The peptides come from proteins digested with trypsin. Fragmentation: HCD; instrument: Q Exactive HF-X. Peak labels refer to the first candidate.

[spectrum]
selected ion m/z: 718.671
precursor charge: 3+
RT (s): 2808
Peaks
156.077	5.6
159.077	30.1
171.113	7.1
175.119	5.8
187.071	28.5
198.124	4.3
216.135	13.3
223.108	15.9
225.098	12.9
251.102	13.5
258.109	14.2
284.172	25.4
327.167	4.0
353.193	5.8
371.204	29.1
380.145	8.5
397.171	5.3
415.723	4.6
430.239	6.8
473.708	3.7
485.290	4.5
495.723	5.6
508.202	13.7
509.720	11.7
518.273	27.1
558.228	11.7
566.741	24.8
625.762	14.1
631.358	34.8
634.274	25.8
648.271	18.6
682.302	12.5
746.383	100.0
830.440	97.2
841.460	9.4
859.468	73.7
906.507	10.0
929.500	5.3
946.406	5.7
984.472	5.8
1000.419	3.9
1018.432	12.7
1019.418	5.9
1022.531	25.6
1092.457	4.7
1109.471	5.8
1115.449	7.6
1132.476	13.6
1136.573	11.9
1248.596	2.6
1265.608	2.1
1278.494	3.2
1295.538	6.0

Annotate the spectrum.
y2	284.17
y3	371.20
y4	518.27
y5	631.36
y6	746.38
y7	859.47
y7++	430.24
y8	1022.53
y9	1136.57
y10	1265.61
y16++	984.47
b2	187.07
b9	1018.43
b9++	509.72
b10	1132.48
b10++	566.74
b11	1295.54
b11++	648.27
y3-H2O	353.19
y7-H2O	841.46
y10-NH3	1248.60
b9-H2O	1000.42
b10-NH3	1115.45
b10-NH3++	558.23
a2	159.08
int(SK-H2O)	198.12
int(SK)	216.14
int(SH)	225.10

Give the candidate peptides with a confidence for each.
{"GESKKDDEENYLDLFSHK": 0.99}

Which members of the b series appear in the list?
b2, b9, b10 and b11.

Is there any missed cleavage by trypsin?
The count is 2, after K4 and K5.